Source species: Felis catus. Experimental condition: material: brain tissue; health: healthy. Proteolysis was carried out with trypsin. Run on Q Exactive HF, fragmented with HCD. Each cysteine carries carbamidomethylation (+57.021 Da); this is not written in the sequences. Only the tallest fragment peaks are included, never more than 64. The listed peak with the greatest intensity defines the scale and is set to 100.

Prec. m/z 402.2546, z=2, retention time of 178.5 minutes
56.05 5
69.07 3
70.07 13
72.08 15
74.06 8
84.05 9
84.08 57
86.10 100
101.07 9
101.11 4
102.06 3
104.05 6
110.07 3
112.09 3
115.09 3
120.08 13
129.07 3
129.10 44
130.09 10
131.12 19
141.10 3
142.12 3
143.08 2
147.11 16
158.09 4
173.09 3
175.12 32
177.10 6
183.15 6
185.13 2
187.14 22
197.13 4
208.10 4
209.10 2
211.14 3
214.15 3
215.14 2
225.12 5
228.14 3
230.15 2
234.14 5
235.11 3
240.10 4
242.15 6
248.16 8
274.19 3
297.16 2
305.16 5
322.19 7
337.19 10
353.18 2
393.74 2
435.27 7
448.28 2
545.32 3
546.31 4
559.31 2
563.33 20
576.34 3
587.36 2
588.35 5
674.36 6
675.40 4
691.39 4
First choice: KVQSITK
Confidence: 99%
PTMs: none; Formula: C35H66N10O11; Calculated monoisotopic mass: 802.4913 Da; Mass error: +4.2 ppm; Intensity explained: 51%; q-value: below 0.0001; Protein's organism: Felis catus
Peak annotations:
immonium V 72.08
immonium T 74.06
immonium Q-NH3 84.05
immonium K-NH3 84.08
immonium L/I 86.10
immonium Q 101.07
a1 101.11
y1-H2O 129.10
y1-NH3 130.09
y1 147.11
b2-NH3 211.14
y2-H2O 230.15
y2 248.16
precursor-NH3++ 393.74
y5-NH3 559.31
y5 576.34
y6 675.40